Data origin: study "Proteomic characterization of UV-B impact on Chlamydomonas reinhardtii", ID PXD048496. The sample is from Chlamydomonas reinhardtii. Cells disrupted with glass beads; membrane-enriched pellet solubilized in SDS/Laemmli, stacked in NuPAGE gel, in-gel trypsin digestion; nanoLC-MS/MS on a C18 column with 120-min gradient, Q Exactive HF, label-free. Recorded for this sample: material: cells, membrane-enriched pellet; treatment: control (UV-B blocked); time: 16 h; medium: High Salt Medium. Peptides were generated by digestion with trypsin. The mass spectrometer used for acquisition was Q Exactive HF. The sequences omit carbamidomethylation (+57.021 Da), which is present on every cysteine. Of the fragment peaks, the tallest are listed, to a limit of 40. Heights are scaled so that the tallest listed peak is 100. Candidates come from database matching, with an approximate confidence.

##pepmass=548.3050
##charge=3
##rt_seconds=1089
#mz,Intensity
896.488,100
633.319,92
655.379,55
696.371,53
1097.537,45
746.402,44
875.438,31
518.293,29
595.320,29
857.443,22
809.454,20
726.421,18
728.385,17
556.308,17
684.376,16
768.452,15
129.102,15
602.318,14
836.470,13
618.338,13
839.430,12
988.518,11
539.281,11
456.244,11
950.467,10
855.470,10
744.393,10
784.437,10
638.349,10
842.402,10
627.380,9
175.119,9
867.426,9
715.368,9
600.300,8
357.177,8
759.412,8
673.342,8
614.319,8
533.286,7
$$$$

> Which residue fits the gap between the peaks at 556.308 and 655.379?
A residue mass of 99.068, that of valine (V), matches the observed gap of 99.071.

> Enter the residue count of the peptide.
Length: 15 residues.

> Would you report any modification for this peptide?
Yes, specifically deamidation on N10.

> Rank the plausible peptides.
1. AKLDQVIELN(deam)GGKEK (98%)

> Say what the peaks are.
518.29 = y5, 633.32 = y6, 746.40 = y7, 875.44 = y8, 988.52 = y9, 556.31 = b5, 655.38 = b6, 768.45 = b7, 684.38 = b13^2+, 129.10 = y1-18, 728.39 = y7-18, 857.44 = y8-18, 539.28 = b5-17, 638.35 = b6-17, 627.38 = a6, 357.18 = internal LDQ, 456.24 = internal LDQV

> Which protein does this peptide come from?
Uncharacterized protein (CHLRE_01g002500v5, A0A2K3E4T1), residues 121 to 135; the same sequence is also encoded elsewhere (other genes: 1).

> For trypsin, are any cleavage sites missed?
Uncut after K2 and K13; total 2.

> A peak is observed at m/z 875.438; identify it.
m/z 875.438 = y8; the last 8 residues (ELNGGKEK), charge 1+.

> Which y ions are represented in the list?
y5, y6, y7, y8 and y9.